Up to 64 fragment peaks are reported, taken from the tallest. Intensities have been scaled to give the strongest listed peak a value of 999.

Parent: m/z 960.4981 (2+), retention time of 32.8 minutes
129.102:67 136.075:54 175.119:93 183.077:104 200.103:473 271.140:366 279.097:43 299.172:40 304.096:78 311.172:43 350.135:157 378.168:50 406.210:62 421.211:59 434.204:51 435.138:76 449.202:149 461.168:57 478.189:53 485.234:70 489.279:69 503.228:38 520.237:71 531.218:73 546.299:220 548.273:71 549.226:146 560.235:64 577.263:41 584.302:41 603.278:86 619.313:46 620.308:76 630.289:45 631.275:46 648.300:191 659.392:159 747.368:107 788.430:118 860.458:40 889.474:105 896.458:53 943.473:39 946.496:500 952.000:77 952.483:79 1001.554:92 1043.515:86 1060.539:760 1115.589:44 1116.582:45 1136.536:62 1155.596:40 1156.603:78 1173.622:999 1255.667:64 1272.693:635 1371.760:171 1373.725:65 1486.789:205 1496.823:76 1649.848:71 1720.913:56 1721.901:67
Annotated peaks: y12 1173.622, y11 1060.539, y13 1272.693, y10 946.496, b2 200.103, b3 271.140, y6 546.299, y15 1486.789, b6 648.300, y14 1371.760, AYD internal 350.135, AYDV internal 449.202, b5 549.226, y8 788.430, b7 747.368, y9 889.474, b2-NH3 183.077, y1 175.119, y11-NH3 1043.515, y12-NH3 1156.603, a6 620.308, b5-H2O 531.218, y16 1649.848, y5 489.279, y13-NH3 1255.667, a4 406.210, Y immonium 136.075, b4 434.204, YDV internal 378.168, b6-NH3 631.275, b6-H2O 630.289, YD internal 279.097, b8 860.458
Candidate: AQAYDVVLNGTELGGGSIR 99%
Monoisotopic mass: 1918.9749 Da | Precursor error: +3.5 ppm | Backbone bonds with an ion: 13 of 18 | Source protein: Aspartate--tRNA(Asp/Asn) ligase (aspS, B2UKU7) | Residues: 479-497 | Stretches of unproven order: A1-Q2, E12-L13, G15-I18

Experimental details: The sample analysed here came from Akkermansia muciniphila ATCC BAA-835. Conditions of this sample: strain: MucT (ATCC BAA-835); material: cells; medium: basal medium; treatment: vehicle control; time: 21 h. Protein digestion was performed with trypsin. Fragmentation: HCD; instrument: Orbitrap Exploris 480.